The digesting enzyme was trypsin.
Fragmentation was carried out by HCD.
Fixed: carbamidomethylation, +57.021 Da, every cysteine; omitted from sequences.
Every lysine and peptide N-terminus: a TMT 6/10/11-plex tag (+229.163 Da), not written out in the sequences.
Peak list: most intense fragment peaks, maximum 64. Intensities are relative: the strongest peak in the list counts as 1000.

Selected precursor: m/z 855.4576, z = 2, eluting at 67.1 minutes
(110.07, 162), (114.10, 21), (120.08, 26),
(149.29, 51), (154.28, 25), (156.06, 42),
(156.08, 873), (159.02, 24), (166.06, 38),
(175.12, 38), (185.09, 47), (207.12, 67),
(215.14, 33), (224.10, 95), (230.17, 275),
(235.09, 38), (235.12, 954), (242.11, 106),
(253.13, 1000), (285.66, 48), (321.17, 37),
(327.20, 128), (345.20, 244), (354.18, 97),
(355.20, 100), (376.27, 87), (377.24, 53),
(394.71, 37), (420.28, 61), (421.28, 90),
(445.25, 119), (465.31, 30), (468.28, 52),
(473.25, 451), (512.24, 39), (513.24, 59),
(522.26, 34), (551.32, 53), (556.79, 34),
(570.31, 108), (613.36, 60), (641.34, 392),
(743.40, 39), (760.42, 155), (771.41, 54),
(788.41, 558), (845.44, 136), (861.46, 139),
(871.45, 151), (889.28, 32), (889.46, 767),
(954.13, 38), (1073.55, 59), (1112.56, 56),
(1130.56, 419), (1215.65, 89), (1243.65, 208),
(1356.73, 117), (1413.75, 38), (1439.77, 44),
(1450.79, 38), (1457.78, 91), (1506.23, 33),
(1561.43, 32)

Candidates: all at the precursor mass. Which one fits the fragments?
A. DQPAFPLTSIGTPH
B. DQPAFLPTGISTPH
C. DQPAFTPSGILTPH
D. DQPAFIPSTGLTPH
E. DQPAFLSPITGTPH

Selected: C, DQPAFTPSGILTPH.

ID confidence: very high
Annotation: 156.08 y1+ | 253.13 y2+ | 354.18 y3+ | 345.20 b1+ | 473.25 b2+ | 570.31 b3+ | 641.34 b4+ | 788.41 b5+ | 889.46 b6+ | 1073.55 b8+ | 1130.56 b9+ | 1243.65 b10+ | 1356.73 b11+ | 1457.78 b12+ | 235.12 y2-H2O+ | 871.45 b6-H2O+ | 1112.56 b9-H2O+ | 1439.77 b12-H2O+ | 760.42 a5+ | 861.46 a6+ | 1215.65 a10+ | 185.09 internal PS | 215.14 internal LT | 224.10 internal PSG-H2O | 242.11 internal PSG | 355.20 internal PSGI | 468.28 internal PSGIL | 110.07 immonium H | 120.08 immonium F | 230.17 whole tag